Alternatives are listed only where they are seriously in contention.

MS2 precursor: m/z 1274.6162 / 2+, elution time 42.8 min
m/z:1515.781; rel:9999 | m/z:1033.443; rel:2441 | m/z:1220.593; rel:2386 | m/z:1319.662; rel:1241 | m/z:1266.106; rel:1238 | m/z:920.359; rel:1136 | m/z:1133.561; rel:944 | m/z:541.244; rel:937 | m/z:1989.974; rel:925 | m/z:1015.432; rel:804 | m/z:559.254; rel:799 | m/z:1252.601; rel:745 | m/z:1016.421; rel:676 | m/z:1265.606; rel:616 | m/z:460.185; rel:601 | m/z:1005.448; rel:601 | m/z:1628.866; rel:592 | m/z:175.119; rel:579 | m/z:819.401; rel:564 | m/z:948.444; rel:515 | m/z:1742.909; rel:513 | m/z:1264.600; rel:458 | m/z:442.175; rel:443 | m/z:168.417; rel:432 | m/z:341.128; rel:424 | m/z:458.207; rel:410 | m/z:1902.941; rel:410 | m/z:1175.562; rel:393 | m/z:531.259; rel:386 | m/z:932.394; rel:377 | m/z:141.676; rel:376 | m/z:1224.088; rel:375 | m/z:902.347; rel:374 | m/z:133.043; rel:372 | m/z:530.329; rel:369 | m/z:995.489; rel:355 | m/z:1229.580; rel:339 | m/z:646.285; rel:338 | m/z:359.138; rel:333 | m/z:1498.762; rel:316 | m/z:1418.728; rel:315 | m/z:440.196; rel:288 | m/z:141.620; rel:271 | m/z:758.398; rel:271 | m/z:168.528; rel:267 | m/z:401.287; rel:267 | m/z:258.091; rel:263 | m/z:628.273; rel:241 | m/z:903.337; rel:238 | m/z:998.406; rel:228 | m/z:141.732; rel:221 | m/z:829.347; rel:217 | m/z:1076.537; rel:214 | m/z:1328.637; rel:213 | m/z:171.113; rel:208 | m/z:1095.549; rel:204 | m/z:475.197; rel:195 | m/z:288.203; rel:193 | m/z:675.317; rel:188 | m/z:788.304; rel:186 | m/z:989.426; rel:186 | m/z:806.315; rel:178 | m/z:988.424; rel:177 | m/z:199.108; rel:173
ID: TPC(cam)TVSC(cam)NIPVVSGKEC(cam)EEIIR 99%
Molecular formula: C105H178N30O37S3; Calculated mass: 2547.2131 Da; Precursor error: +1.9 ppm; Intensity explained: 89%; Bonds covered: 20 of 21; Precursor neutral mass: 2547.218 Da
Marked peaks: 175.119 y1+; 288.203 y2+; 401.287 y3+; 530.329 y4+; 819.401 y6+; 948.444 y7+; 1076.537 y8+; 1133.561 y9+; 1220.593 y10+; 1319.662 y11+; 1418.728 y12+; 1515.781 y13+; 758.398 y13++; 1628.866 y14+; 1742.909 y15+; 1902.941 y16+; 1989.974 y17+; 995.489 y17++; 1095.549 y19++; 1175.562 y20++; 1224.088 y21++; 199.108 b2+; 359.138 b3+; 460.185 b4+; 559.254 b5+; 646.285 b6+; 806.315 b7+; 920.359 b8+; 1033.443 b9+; 1328.637 b12+; 1498.762 y13-NH3+; 341.128 b3-H2O+; 442.175 b4-H2O+; 541.244 b5-H2O+; 628.273 b6-H2O+; 788.304 b7-H2O+; 902.347 b8-H2O+; 903.337 b8-NH3+; 1015.432 b9-H2O+; 1016.421 b9-NH3+; 171.113 a2+; 531.259 a5+; 1005.448 a9+; 1265.606 prec-H2O++; 1266.106 prec-NH3++; 258.091 PC(cam) internal; 458.207 PC(cam)TV internal; 475.197 SC(cam)NI internal; 133.043 C(cam) immonium

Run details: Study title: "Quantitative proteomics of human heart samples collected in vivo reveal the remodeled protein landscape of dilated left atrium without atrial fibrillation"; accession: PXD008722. This one is from Homo sapiens. Cleavage enzyme: trypsin. Mass spectrometer Q Exactive, fragmentation HCD.